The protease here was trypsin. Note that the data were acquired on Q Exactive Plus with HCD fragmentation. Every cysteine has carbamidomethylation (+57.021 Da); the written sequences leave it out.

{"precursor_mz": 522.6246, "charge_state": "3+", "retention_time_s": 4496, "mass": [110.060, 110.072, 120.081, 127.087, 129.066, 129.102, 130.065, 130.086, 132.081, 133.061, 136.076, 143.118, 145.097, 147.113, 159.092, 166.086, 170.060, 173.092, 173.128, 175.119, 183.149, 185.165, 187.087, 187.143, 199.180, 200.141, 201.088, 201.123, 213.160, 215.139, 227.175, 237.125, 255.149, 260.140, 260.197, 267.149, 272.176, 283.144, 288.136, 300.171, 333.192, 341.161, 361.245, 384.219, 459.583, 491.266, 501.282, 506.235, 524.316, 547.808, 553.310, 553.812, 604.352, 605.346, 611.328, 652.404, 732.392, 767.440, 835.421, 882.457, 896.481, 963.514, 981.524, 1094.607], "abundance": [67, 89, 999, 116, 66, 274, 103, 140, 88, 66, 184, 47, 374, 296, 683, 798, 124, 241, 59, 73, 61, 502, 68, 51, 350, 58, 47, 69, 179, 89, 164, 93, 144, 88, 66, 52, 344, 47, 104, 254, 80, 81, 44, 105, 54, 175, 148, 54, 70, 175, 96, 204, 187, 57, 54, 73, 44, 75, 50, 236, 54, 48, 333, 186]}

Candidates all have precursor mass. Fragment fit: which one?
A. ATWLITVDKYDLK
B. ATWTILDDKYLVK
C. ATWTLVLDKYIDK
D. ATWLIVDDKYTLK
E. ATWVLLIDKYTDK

Choice D (ATWLIVDDKYTLK). In terms of matched b and y ions, the counts are 8 for A, 3 for B, 3 for C, 12 for D and 4 for E.

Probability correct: 0.99
Assignments:
129.102 → y(1)-H2O
130.086 → y(1)-NH3
136.076 → immonium Y
145.097 → a(2)
147.113 → y(1)
159.092 → immonium W
173.092 → b(2)
260.197 → y(2)
341.161 → b(3)-H2O
361.245 → y(3)
384.219 → y(6)^2
491.266 → y(8)^2
547.808 → y(9)^2
604.352 → y(10)^2
652.404 → y(5)
882.457 → y(7)
963.514 → y(8)-H2O
981.524 → y(8)
1094.607 → y(9)